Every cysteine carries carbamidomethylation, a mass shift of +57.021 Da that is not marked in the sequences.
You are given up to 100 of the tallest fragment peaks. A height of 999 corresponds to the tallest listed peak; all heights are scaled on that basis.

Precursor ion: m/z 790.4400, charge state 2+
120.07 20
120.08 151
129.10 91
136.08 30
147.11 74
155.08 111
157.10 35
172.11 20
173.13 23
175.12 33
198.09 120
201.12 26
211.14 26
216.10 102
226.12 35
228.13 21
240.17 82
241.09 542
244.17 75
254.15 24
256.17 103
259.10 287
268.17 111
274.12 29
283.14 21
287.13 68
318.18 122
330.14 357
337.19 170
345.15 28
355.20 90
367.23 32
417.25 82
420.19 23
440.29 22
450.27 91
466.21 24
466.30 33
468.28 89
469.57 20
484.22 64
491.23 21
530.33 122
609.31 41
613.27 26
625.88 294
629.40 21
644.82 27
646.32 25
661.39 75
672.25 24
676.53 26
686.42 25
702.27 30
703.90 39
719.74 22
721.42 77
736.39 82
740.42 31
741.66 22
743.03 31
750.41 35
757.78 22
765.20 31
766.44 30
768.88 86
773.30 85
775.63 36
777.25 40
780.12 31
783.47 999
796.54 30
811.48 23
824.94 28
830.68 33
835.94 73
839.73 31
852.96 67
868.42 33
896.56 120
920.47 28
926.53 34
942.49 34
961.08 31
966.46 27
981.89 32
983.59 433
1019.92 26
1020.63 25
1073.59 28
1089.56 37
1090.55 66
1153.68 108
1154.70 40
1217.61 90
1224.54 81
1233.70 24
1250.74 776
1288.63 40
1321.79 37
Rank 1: (carb)-SQAPGISLPGVLVGNK (high, 99%)
Bonds covered: 13 of 15
Species: Homo sapiens
Precursor neutral mass: 1578.865 Da
Order taken from the database: S1-Q2, G14-N15
Marked peaks:
* 147.11 = y(1)
* 318.18 = y(3)
* 417.25 = y(4)
* 530.33 = y(5)
* 629.40 = y(6)
* 686.42 = y(7)
* 783.47 = y(8)
* 896.56 = y(9)
* 983.59 = y(10)
* 1153.68 = y(12)
* 1250.74 = y(13)
* 625.88 = y(13)^2+
* 1321.79 = y(14)
* 661.39 = y(14)^2+
* 259.10 = b(2)
* 330.14 = b(3)
* 484.22 = b(5)
* 129.10 = y(1)-18
* 766.44 = y(8)-17
* 241.09 = b(2)-18
* 466.21 = b(5)-18
* 155.08 = internal PG
* 157.10 = internal GV
* 173.13 = internal IS-28
* 201.12 = internal IS
* 211.14 = internal LP
* 226.12 = internal APG
* 254.15 = internal PGV
* 268.17 = internal PGI
* 355.20 = internal PGIS
* 367.23 = internal LPGV
* 466.30 = internal PGVLV
* 468.28 = internal PGISL

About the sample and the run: Organism of origin: Homo sapiens. Sample details: run type: fraction series; strain: HEK293; material: cells; fraction: 11. Digestion: trypsin. How were the ions fragmented? By HCD.